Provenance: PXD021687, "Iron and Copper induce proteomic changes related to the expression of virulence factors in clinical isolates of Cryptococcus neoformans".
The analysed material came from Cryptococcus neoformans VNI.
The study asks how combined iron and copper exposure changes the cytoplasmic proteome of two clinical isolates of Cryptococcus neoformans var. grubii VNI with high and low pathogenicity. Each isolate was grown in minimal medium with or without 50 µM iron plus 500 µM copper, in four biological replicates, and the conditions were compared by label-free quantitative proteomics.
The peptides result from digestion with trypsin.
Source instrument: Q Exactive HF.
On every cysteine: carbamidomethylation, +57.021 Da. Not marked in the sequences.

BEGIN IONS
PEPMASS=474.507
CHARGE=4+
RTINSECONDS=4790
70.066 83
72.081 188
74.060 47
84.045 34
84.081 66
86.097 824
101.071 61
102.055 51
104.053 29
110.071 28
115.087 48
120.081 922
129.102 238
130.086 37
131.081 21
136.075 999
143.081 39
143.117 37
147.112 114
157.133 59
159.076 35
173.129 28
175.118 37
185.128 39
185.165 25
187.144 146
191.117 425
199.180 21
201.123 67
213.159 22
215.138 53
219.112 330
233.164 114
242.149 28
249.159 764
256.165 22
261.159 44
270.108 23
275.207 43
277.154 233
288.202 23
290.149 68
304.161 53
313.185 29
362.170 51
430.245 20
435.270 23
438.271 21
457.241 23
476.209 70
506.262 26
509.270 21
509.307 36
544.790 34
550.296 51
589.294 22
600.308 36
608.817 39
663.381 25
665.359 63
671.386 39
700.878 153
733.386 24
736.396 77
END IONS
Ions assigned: y1^2 at 74.060, imm E-H2O at 84.045, imm K-NH3 at 84.081, imm L/I at 86.097, imm Q at 101.071, imm E at 102.055, imm H at 110.071, AA-CO internal at 115.087, imm F at 120.081, y1-H2O at 129.102, y1-NH3 at 130.086, imm Y at 136.075, AA internal at 143.081, y1 at 147.112, AL-CO internal at 157.133, AL internal at 185.128, FA-CO internal at 191.117, FA internal at 219.112, LF-CO internal at 233.164, LQ internal at 242.149, a2 at 249.159, AAL internal at 256.165, LF internal at 261.159, y2 at 275.207, b2 at 277.154, FAA internal at 290.149, ALQ internal at 313.185, y3 at 438.271, y8^2 at 509.270, y4 at 509.307, y9^2 at 544.790, y10-NH3^2 at 600.308, y10^2 at 608.817, y11^2 at 665.359, y12^2 at 700.878, y13^2 at 736.396
Top hit: YLFAALQAHELEAYKK (prob. 99%)
Modified residues: none; Calculated mass: 1893.9989 Da; Share of listed intensity explained: 83%; Bonds covered: 11 of 15; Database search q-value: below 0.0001; From protein: Fatty acid synthase subunit alpha, fungi type (CNAG_02100, J9VSX5); Species: Cryptococcus neoformans; Measured neutral mass: 1893.999 Da